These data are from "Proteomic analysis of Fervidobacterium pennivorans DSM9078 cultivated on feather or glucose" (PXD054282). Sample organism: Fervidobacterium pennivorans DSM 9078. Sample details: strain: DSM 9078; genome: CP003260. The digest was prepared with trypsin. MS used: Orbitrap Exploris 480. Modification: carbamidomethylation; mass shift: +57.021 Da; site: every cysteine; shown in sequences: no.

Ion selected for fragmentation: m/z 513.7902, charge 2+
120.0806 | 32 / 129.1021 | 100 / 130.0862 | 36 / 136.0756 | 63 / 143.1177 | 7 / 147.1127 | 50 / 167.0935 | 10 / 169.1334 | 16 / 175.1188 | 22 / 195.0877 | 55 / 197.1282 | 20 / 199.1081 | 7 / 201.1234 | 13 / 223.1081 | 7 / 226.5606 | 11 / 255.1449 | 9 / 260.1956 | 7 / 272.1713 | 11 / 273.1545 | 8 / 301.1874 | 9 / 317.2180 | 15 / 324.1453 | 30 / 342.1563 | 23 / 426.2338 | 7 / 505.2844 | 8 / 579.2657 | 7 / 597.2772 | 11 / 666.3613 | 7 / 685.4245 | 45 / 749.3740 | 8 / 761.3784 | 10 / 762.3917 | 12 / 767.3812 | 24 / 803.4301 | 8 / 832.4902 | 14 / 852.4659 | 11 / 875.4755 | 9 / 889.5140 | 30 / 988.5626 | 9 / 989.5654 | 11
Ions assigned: 120.0806 is Imm-F, 129.1021 is y1-H2O, 130.0862 is y1-NH3, 147.1127 is y1, 167.0935 is a2, 195.0877 is b2, 260.1956 is y2, 317.2180 is y3, 324.1453 is b3-H2O, 342.1563 is b3, 426.2338 is internal-PGTLG, 579.2657 is b6-H2O, 597.2772 is b6, 685.4245 is y7, 749.3740 is b8-H2O, 767.3812 is b8, 832.4902 is y8, 889.5140 is y9
Candidates: {"HGFPGTLGIK": "99%"}
Modified residues: none | Elemental formula: C48H75N13O12 | Explained intensity: 64% | Taxon: Fervidobacterium pennivorans